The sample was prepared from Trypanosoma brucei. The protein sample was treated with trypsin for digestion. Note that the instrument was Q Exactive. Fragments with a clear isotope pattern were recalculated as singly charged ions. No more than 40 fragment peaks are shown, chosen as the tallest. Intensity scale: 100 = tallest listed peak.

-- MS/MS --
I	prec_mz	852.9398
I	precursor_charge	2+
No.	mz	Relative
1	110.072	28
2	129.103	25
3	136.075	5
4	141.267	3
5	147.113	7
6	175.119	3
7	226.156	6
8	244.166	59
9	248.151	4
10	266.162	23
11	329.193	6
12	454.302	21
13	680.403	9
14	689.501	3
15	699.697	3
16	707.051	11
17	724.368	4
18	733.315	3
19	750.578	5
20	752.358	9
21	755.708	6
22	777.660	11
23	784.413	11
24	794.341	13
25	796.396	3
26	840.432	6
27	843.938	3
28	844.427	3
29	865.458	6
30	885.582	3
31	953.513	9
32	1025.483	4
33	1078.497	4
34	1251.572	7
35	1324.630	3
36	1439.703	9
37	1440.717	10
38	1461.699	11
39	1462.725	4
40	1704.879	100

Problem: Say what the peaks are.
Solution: 1704.879 -> p, 244.166 -> y2, 110.072 -> imm H, 129.103 -> y1-H2O, 266.162 -> b2, 454.302 -> y4, 784.413 -> y14^2, 1461.699 -> b13, 1440.717 -> y13+i, 1439.703 -> y13, 953.513 -> y8, 680.403 -> y6, 752.358 -> b7, 1251.572 -> b11, 147.113 -> y1, 865.458 -> b8, 226.156 -> y2-H2O, 840.432 -> y7, 1025.483 -> b9, 248.151 -> b2-H2O, 844.427 -> p-NH3^2, 843.938 -> p-H2O^2

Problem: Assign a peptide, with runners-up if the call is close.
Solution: HKDSGNIIC(cam)PEPLPK, high, 99%

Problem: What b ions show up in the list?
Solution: b2, b7, b8, b9, b11 and b13.

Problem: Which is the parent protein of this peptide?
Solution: Flagellum targeting protein kharon1 (Tb10.6k15.1500, Q38A80), residues 193 to 207.

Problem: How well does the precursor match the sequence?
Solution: The deviation from the calculated m/z of 852.9405 is -0.8 ppm.

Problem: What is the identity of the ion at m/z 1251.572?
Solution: That peak, m/z 1251.572, is b11: the first 11 residues (HKDSGNIICPE), charge 1+.